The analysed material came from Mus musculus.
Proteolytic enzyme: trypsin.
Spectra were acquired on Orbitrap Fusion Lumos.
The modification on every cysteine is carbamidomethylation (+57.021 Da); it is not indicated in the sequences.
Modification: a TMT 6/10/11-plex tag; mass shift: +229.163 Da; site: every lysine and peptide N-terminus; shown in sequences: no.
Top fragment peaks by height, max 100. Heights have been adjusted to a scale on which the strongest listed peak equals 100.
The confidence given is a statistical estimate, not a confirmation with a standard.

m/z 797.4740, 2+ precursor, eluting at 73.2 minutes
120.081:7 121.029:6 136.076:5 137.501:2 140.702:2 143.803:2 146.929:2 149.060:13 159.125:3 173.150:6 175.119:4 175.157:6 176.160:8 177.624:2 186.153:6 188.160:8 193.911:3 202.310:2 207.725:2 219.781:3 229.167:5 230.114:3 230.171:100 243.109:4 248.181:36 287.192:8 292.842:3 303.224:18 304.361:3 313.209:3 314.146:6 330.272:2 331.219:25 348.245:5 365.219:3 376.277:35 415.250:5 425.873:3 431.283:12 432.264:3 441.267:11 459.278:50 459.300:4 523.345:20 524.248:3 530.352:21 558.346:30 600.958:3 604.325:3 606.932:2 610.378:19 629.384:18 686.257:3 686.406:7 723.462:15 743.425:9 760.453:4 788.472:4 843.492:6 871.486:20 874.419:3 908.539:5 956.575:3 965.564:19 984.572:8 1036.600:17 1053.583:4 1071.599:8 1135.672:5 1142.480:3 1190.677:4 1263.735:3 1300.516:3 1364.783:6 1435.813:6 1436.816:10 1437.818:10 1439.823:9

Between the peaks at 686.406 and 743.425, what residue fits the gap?
The gap is 57.019, which matches glycine (G), residue mass 57.021.

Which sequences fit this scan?
TQVAGGQLSFK (high)

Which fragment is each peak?
120.081 -> F immonium, 230.171 -> intact tag, 243.109 -> int GGQ, 303.224 -> a1, 314.146 -> int AGGQ, 331.219 -> b1, 376.277 -> y1, 431.283 -> a2, 441.267 -> b2-H2O, 459.278 -> b2, 523.345 -> y2, 530.352 -> a3, 558.346 -> b3, 610.378 -> y3, 629.384 -> b4, 686.406 -> b5, 723.462 -> y4, 743.425 -> b6, 788.472 -> precursor-H2O 2+, 843.492 -> a7, 871.486 -> b7, 908.539 -> y6, 956.575 -> a8, 965.564 -> y7, 984.572 -> b8, 1036.600 -> y8, 1053.583 -> b9-H2O, 1071.599 -> b9, 1135.672 -> y9, 1263.735 -> y10